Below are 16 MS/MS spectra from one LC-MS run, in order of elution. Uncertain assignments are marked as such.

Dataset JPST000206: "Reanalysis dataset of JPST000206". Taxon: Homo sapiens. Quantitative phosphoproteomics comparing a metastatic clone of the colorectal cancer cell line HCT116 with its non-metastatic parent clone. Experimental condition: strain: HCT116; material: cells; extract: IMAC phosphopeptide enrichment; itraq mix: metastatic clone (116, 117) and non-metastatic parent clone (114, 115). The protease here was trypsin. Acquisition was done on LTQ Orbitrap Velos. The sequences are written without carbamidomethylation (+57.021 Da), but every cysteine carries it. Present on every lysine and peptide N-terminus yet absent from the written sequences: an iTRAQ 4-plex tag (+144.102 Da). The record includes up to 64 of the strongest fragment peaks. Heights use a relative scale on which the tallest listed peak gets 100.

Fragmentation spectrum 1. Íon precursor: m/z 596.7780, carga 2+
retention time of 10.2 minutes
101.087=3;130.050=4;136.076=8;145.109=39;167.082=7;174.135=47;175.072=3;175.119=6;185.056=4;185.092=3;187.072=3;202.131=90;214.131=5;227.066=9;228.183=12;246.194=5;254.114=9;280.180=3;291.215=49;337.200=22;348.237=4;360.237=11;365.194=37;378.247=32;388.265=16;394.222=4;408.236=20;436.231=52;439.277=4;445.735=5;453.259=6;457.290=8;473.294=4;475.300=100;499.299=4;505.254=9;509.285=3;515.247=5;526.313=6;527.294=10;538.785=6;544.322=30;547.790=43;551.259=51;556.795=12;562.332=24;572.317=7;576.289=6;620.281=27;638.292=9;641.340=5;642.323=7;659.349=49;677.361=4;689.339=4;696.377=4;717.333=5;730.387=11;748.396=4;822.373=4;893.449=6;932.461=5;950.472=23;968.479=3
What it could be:
1. GYADS(+79.97)PSK | 99%
Modified residues: phosphorylation on S5
Theoretical neutral mass: 1191.5417 Da
Bond coverage: 7 of 7
Species: Homo sapiens
Peak identities:
y1	291.22
y2	378.25
y3	475.30
b1	202.13
b2	365.19
b3	436.23
b4	551.26
y2-H2O	360.24
y3-H2O	457.29
y4-H3PO4	544.32
y5-H3PO4	659.35
y6-H3PO4	730.39
y7-H3PO4	893.45
b5-H3PO4	620.28
b6-H3PO4	717.33
a1	174.14
a2	337.20
a3	408.24
p-H3PO4++	547.79
int PS-H2O	167.08
int PS	185.09
int AD	187.07
immonium Y	136.08
intact tag	145.11

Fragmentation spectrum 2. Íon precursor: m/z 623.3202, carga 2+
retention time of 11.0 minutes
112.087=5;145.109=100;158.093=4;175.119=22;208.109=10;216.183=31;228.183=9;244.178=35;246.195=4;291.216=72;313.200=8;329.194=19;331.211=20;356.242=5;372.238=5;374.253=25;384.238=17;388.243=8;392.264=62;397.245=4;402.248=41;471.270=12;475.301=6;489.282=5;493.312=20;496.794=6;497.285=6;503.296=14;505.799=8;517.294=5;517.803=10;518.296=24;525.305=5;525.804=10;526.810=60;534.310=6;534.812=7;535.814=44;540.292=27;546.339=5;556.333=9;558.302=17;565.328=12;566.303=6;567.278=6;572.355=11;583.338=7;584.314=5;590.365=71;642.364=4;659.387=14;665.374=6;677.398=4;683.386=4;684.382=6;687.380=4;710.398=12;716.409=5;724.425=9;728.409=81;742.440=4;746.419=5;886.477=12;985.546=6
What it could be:
1. VSASS(+79.97)PTTK | 90%
2. VSAS(+79.97)SPTTK | 5%
The doubt is over which residue is modified.
Modified residues: phosphorylation on S5
Theoretical neutral mass: 1244.6257 Da
Bond coverage: 8 of 8
Species: Homo sapiens
Peak identities for the first candidate:
y1	291.22
y2	392.26
y3	493.31
y4	590.37
b1	244.18
b2	331.21
b3	402.25
b4	489.28
y3-H2O	475.30
y4-H2O	572.36
y5-H3PO4	659.39
y6-H3PO4	746.42
b2-H2O	313.20
b3-H2O	384.24
b4-H2O	471.27
b5-H3PO4	558.30
a1	216.18
a3	374.25
intact tag	145.11

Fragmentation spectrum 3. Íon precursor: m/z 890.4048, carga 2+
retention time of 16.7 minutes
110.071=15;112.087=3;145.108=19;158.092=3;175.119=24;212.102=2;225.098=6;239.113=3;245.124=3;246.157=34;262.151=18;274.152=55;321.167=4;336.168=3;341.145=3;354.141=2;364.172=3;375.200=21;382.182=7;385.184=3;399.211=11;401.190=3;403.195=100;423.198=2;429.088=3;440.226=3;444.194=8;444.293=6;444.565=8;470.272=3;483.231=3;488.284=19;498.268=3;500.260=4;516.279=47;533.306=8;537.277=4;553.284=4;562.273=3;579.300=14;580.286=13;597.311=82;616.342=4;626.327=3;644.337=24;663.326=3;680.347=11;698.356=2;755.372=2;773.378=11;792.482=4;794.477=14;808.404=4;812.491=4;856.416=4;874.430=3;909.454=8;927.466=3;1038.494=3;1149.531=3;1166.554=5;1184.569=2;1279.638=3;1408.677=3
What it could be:
1. EEIQETQT(+79.97)PTHSR | 98%
Modified residues: phosphorylation on T8
Theoretical neutral mass: 1778.7958 Da
Bond coverage: 11 of 12
Species: Homo sapiens
Peak identities:
y1	175.12
y2	262.15
y3	399.21
y4	500.26
y5	597.31
b1	274.15
b2	403.20
b3	516.28
b4	644.34
b5	773.38
b6	874.43
y1-NH3	158.09
y2-NH3	245.12
y3-NH3	382.18
y4-NH3	483.23
y5-H2O	579.30
y5-NH3	580.29
y6-H3PO4	680.35
y7-H3PO4	808.40
y8-H3PO4	909.45
y9-H3PO4	1038.49
y10-H3PO4	1166.55
y11-H3PO4	1279.64
y12-H3PO4	1408.68
b2-H2O	385.18
b3-H2O	498.27
b4-H2O	626.33
b5-H2O	755.37
b6-H2O	856.42
a1	246.16
a2	375.20
a3	488.28
a4	616.34
int HS	225.10
int TH	239.11
int PTH	336.17
int PTHS	423.20
immonium H	110.07
immonium R-NH3	112.09
intact tag	145.11

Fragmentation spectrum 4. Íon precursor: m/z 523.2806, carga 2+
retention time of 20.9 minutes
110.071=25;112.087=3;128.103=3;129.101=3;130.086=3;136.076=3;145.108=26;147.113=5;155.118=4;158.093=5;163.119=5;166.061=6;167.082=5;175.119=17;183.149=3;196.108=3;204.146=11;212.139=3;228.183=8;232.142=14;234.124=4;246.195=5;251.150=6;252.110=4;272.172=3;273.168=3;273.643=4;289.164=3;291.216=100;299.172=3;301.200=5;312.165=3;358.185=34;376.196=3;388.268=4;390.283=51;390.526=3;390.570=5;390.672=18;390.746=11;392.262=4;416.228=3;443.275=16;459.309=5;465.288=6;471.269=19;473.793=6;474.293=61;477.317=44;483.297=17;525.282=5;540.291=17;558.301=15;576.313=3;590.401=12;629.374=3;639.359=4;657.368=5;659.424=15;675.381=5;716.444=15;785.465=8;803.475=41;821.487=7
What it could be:
1. SGS(+79.97)ISVK | 98%
Modified residues: phosphorylation on S3
Theoretical neutral mass: 1044.5460 Da
Bond coverage: 6 of 6
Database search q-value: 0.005
Species: Homo sapiens
Peak identities:
y1	291.22
y2	390.28
y3	477.32
y4	590.40
b1	232.14
b2	289.16
y3-H2O	459.31
y5-H3PO4	659.42
y6-H3PO4	716.44
b3-H3PO4	358.19
b4-H3PO4	471.27
b5-H3PO4	558.30
b6-H3PO4	657.37
a1	204.15
p-H3PO4++	474.29
intact tag	145.11

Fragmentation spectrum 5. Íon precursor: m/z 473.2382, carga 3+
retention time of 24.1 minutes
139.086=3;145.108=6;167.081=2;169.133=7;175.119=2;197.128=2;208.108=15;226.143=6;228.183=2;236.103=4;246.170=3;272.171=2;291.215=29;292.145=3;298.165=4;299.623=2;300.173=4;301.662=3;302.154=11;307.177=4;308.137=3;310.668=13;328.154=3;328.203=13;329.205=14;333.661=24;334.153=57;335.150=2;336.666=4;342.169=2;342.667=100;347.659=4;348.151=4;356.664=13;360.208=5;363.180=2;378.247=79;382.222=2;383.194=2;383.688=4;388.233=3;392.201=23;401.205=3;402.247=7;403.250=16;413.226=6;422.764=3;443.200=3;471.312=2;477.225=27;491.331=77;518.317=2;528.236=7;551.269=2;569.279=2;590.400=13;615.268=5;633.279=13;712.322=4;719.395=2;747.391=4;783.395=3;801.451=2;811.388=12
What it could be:
1. M(+15.99)ANSS(+79.97)PVLSK | 70%
2. M(+15.99)ANS(+79.97)SPVLSK | 30%
The doubt is over which residue is modified.
Species: Homo sapiens
Peak identities for the first candidate:
y1	291.22
y2	378.25
y3	491.33
y3++	246.17
y4	590.40
b1	292.15
b2	363.18
b3	477.23
b3-CH4SO	413.23
b5-H3PO4	633.28
intact tag	145.11

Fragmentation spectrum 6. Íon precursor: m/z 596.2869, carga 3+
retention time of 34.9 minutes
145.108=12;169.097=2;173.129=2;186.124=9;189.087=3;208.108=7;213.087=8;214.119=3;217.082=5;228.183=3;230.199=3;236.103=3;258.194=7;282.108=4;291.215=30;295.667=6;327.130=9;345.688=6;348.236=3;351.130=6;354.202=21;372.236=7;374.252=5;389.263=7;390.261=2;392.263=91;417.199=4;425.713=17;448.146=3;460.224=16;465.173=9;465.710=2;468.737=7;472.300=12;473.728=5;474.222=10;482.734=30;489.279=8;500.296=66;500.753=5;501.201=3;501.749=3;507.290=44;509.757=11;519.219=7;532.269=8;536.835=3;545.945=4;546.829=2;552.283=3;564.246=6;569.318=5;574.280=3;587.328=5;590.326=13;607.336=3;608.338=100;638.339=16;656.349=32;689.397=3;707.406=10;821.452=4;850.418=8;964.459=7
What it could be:
1. LNQSS(+79.97)PDNVTDTK | 98%
Modified residues: phosphorylation on S5
Theoretical neutral mass: 1785.8390 Da
Bond coverage: 11 of 12
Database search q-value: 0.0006
Species: Homo sapiens
Peak identities:
y1	291.22
y2	392.26
y3	507.29
y4	608.34
y5	707.41
y6	821.45
y7++	468.74
b1	258.19
b2	372.24
b3	500.30
b4	587.33
y2-H2O	374.25
y3-H2O	489.28
y4-H2O	590.33
y4-H2O++	295.67
y5-H2O	689.40
y7-NH3++	460.22
b4-H2O	569.32
b5-H3PO4	656.35
a1	230.20
a3	472.30
int NV-CO	186.12
int TD-CO	189.09
int PD	213.09
int NV	214.12
int TD	217.08
int PDN	327.13
int VTDT	417.20
intact tag	145.11

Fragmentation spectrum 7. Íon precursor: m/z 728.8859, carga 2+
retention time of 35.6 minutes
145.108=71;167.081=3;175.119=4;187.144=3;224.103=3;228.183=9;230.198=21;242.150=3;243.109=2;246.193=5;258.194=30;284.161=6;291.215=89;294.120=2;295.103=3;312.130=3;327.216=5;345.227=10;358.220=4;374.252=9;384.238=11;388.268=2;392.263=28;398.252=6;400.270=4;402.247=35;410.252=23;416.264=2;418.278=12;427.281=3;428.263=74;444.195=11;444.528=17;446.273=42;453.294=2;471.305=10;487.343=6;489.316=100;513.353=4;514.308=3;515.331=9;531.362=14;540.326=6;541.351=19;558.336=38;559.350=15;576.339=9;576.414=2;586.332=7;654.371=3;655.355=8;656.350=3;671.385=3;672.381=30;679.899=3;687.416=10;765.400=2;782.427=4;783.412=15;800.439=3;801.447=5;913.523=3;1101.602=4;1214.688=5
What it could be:
1. LSTIQNS(+79.97)PTK | 99%
Modified residues: phosphorylation on S7
Theoretical neutral mass: 1455.7578 Da
Bond coverage: 7 of 9
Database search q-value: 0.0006
Species: Homo sapiens
Peak identities:
y1	291.22
y2	392.26
y3	489.32
b1	258.19
b2	345.23
b3	446.27
b5	687.42
y2-H2O	374.25
y3-H2O	471.31
y4-H3PO4	558.34
y5-H3PO4	672.38
y6-H3PO4	800.44
y7-H3PO4	913.52
y9-H3PO4	1101.60
b2-H2O	327.22
b3-H2O	428.26
b4-H2O	541.35
a1	230.20
a3	418.28
p-H3PO4++	679.90
int IQ	242.15
int QN	243.11
intact tag	145.11

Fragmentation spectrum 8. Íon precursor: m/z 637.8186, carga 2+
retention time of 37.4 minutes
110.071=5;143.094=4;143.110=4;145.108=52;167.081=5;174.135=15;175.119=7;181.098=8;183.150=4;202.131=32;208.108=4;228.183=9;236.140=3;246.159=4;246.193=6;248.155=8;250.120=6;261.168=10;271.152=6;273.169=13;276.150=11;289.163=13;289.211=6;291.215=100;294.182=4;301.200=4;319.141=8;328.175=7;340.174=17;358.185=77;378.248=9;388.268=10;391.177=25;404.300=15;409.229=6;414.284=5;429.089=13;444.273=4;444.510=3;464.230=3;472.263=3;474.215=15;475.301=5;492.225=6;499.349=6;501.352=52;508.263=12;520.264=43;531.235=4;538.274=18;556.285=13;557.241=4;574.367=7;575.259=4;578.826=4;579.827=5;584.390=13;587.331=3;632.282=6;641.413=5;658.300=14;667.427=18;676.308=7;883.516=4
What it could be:
1. MDTTT(+79.97)PLK | 95%
Modified residues: phosphorylation on T5
Theoretical neutral mass: 1273.6233 Da
Bond coverage: 6 of 7
Species: Homo sapiens
Peak identities:
y1	291.22
y2	404.30
y3	501.35
b1	276.15
b2	391.18
b3	492.23
y4-H3PO4	584.39
b3-H2O	474.22
b4-H2O	575.26
b5-H3PO4	676.31
a1	248.16
a3	464.23
intact tag	145.11

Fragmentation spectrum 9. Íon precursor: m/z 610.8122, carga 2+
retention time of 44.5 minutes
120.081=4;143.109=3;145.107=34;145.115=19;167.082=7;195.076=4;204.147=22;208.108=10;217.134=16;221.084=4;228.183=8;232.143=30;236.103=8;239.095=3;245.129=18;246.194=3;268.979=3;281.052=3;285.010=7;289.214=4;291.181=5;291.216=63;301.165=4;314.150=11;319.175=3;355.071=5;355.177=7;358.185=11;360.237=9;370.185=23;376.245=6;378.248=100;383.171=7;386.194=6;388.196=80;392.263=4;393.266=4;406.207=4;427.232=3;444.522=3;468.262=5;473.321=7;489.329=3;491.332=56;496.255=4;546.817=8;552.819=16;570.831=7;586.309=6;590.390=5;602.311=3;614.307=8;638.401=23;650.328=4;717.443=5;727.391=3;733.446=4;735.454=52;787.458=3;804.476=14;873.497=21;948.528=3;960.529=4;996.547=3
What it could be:
1. SSS(+79.97)PFLSK | 99%
Modified residues: phosphorylation on S3
Theoretical neutral mass: 1219.6093 Da
Bond coverage: 7 of 7
Species: Homo sapiens
Peak identities:
y1	291.22
y2	378.25
y3	491.33
y4	638.40
y5	735.45
b1	232.14
b2	319.18
y2-H2O	360.24
y3-H2O	473.32
y5-H2O	717.44
y6-H3PO4	804.48
b2-H2O	301.17
b3-H3PO4	388.20
a1	204.15
a2	291.18
int PF-CO	217.13
int PF	245.13
immonium F	120.08

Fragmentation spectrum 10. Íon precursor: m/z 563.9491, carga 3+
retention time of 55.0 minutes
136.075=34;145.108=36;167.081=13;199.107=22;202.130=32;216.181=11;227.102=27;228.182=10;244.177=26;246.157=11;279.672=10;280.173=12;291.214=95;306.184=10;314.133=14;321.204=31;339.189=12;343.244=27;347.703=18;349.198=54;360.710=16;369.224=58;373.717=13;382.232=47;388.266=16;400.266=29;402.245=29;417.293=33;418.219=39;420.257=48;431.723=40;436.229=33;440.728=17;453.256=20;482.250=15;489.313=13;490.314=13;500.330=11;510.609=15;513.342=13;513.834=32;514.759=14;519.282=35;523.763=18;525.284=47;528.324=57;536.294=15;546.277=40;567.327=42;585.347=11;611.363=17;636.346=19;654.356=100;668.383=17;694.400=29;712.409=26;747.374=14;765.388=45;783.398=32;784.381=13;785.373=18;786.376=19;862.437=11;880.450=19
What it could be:
1. VVGQT(+79.97)TPESFEK | 55%
2. VVGQTT(+79.97)PESFEK | 45%
The doubt is over which residue is modified.
Species: Homo sapiens
Peak identities for the first candidate:
y1	291.21
y2	420.26
y3	567.33
y4	654.36
y5	783.40
y6	880.45
y6++	440.73
b1	244.18
b2	343.24
b3	400.27
b4	528.32
y2-H2O	402.25
y4-H2O	636.35
y5-H2O	765.39
y6-H2O	862.44
y6-H2O++	431.72
y7-H2O++	482.25
b5-H3PO4	611.36
b6-H3PO4	712.41
a1	216.18
a4	500.33
int TP	199.11
int PE	227.10
int PES	314.13
intact tag	145.11

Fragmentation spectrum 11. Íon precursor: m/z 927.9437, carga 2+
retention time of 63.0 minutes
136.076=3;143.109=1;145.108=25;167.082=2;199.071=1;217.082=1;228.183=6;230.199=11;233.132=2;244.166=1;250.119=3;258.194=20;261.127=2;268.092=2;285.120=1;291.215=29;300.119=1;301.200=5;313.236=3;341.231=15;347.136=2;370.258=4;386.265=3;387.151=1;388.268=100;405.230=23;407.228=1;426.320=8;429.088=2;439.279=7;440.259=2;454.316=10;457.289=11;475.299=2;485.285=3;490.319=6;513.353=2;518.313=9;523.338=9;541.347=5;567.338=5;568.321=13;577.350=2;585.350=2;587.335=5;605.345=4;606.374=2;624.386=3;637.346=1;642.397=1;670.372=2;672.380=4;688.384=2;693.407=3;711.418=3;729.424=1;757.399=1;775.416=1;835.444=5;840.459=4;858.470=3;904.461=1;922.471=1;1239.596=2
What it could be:
1. LM(+15.99)LSTSEYSQS(+79.97)PK | 65%
2. LM(+15.99)LSTSEYS(+79.97)QSPK | 35%
The doubt is over which residue is modified.
Species: Homo sapiens
Peak identities for the first candidate:
y1	291.22
y2	388.27
b1	258.19
b2	405.23
b3	518.31
b4	605.35
b7	922.47
y2-H2O	370.26
y3-H3PO4	457.29
y4-H3PO4	585.35
y5-H3PO4	672.38
y6-H3PO4	835.44
y10-H3PO4	1239.60
b2-CH4SO	341.23
b3-CH4SO	454.32
b4-CH4SO	541.35
b4-H2O	587.34
b5-CH4SO	642.40
b5-H2O	688.38
b6-CH4SO	729.42
b6-H2O	775.42
b7-CH4SO	858.47
b7-H2O	904.46
a1	230.20
a3	490.32
a4	577.35
int SE-H2O	199.07
int SE	217.08
int M(+15.99)L-CO	233.13
int M(+15.99)L	261.13
immonium Y	136.08
intact tag	145.11

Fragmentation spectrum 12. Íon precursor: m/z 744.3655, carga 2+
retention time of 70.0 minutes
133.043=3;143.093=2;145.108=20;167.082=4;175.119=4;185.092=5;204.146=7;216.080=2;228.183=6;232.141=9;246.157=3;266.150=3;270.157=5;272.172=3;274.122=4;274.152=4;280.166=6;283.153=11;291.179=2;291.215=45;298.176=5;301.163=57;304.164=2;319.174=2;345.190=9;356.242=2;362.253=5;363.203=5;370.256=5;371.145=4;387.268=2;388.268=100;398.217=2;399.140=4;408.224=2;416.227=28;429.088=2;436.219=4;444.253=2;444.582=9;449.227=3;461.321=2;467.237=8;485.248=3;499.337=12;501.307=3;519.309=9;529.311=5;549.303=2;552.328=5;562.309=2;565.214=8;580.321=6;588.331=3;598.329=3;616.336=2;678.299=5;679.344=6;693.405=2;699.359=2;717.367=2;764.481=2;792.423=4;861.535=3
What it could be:
1. SS(+79.97)PSIICMPK | 90%
2. SSPS(+79.97)IICMPK | 10%
The doubt is over which residue is modified.
Modified residues: phosphorylation on S2
Theoretical neutral mass: 1486.7169 Da
Bond coverage: 7 of 9
Species: Homo sapiens
Peak identities for the first candidate:
y1	291.22
y2	388.27
y3	519.31
y4	679.34
y5	792.42
b1	232.14
b2	399.14
y2-H2O	370.26
b2-H3PO4	301.16
b3-H3PO4	398.22
b4-H3PO4	485.25
b4-H2O	565.21
b5-H3PO4	598.33
b5-H2O	678.30
a1	204.15
a2	371.15
int PS-H2O	167.08
int PS	185.09
int IC	274.12
int PSI-H2O	280.17
int PSI	298.18
immonium C(cam)	133.04
intact tag	145.11

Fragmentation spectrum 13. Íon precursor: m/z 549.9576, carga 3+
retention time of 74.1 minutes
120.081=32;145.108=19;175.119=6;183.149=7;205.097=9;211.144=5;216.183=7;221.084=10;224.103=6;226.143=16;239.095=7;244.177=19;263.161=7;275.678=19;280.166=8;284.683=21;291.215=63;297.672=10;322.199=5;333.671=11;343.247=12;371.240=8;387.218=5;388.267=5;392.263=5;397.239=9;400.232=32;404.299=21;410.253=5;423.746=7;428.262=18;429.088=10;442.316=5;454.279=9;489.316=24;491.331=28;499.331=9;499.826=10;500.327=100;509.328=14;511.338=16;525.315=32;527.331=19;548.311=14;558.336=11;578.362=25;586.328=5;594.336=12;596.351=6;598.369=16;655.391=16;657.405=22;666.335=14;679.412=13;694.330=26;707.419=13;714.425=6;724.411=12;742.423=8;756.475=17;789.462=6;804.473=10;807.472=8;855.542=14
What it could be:
1. VSS(+79.97)PVFGATSSIK | 85%
2. VS(+79.97)SPVFGATSSIK | 10%
The doubt is over which residue is modified.
Modified residues: phosphorylation on S3
Theoretical neutral mass: 1646.8524 Da
Bond coverage: 8 of 12
Species: Homo sapiens
Peak identities for the first candidate:
y1	291.22
y2	404.30
y3	491.33
y4	578.36
y5	679.41
y7	807.47
b1	244.18
b5	694.33
y7-H2O	789.46
b3-H3PO4	400.23
b5-H3PO4	596.35
a1	216.18
a5	666.34
immonium F	120.08
intact tag	145.11

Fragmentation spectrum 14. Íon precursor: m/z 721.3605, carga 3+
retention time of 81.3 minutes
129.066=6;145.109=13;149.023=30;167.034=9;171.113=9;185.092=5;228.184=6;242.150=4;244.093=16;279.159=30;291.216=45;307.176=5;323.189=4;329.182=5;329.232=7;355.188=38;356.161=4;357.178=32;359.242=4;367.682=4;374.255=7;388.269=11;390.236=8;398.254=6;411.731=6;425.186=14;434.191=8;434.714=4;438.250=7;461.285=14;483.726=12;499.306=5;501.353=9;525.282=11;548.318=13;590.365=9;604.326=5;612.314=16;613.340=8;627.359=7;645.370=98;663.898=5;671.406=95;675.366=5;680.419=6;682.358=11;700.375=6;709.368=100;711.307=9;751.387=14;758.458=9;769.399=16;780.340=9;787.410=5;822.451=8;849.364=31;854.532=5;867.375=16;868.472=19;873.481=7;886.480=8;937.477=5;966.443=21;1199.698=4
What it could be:
1. LAS(+79.97)TNSSVLGADLPSSM(+15.99)K | 85%
2. LAST(+79.97)NSSVLGADLPSSM(+15.99)K | 15%
The doubt is over which residue is modified.
Modified residues: phosphorylation on S3 and oxidation on M17
Theoretical neutral mass: 2161.0581 Da
Bond coverage: 8 of 17
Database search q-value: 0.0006
Species: Homo sapiens
Peak identities for the first candidate:
y1	291.22
y2	438.25
y3	525.28
y4	612.31
y5	709.37
y5++	355.19
y6	822.45
y6++	411.73
y7	937.48
b2	329.23
y2-CH4SO	374.26
y3-CH4SO	461.29
y4-CH4SO	548.32
y5-CH4SO	645.37
y5-CH4SO++	323.19
y6-CH4SO	758.46
y7-CH4SO	873.48
b3-H3PO4	398.25
b5-H3PO4	613.34
b6-H3PO4	700.38
b6-H2O	780.34
b7-H3PO4	787.41
b7-H2O	867.38
b8-H3PO4	886.48
b8-H2O	966.44
int LGA	242.15
int GAD	244.09
int LGAD	357.18
intact tag	145.11

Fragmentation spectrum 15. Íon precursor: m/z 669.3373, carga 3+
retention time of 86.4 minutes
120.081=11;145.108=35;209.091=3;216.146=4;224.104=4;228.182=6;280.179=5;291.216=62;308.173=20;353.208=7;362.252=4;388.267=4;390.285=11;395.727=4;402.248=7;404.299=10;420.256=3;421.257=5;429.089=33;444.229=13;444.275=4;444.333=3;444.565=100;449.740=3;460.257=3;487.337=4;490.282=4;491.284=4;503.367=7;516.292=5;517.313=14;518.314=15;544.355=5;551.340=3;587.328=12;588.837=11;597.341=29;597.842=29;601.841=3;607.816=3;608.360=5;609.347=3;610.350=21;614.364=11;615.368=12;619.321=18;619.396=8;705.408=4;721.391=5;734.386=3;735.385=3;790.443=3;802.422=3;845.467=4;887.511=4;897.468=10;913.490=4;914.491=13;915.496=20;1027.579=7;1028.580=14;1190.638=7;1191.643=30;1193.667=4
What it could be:
1. VTNGAFTGEIS(+79.97)PGM(+15.99)IK | 90%
2. VTNGAFT(+79.97)GEISPGM(+15.99)IK | 5%
The doubt is over which residue is modified.
Modified residues: phosphorylation on S11 and oxidation on M14
Theoretical neutral mass: 2004.9835 Da
Bond coverage: 8 of 15
Species: Homo sapiens
Peak identities for the first candidate:
y1	291.22
y2	404.30
y3	551.34
y4	608.36
y5	705.41
y5++	353.21
b4	516.29
b5	587.33
b6	734.39
y3-CH4SO	487.34
y4-CH4SO	544.36
y7-H3PO4	887.51
immonium F	120.08
intact tag	145.11

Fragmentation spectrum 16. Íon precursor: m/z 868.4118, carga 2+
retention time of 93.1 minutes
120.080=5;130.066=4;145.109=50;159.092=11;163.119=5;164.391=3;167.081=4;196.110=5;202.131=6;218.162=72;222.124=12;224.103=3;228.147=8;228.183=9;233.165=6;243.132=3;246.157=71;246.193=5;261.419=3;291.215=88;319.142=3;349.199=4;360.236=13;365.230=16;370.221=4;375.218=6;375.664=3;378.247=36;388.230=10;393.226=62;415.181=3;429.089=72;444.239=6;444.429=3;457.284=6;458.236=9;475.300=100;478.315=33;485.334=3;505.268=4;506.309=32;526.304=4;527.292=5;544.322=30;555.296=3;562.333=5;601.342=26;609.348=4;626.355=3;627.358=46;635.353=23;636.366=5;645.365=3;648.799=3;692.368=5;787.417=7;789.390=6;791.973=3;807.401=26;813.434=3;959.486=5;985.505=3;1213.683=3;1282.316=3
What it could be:
1. TFLEGDWT(+79.97)SPSK | 75%
2. TFLEGDWTS(+79.97)PSK | 25%
The doubt is over which residue is modified.
Species: Homo sapiens
Peak identities for the first candidate:
y1	291.22
y2	378.25
y3	475.30
y4	562.33
b1	246.16
b2	393.23
b3	506.31
b4	635.35
b5	692.37
b6	807.40
y2-H2O	360.24
y3-H2O	457.28
y4-H2O	544.32
y5-H3PO4	645.37
b2-H2O	375.22
b6-H2O	789.39
a1	218.16
a2	365.23
a3	478.32
int LE	243.13
int LEGD	415.18
immonium F	120.08
immonium W	159.09
intact tag	145.11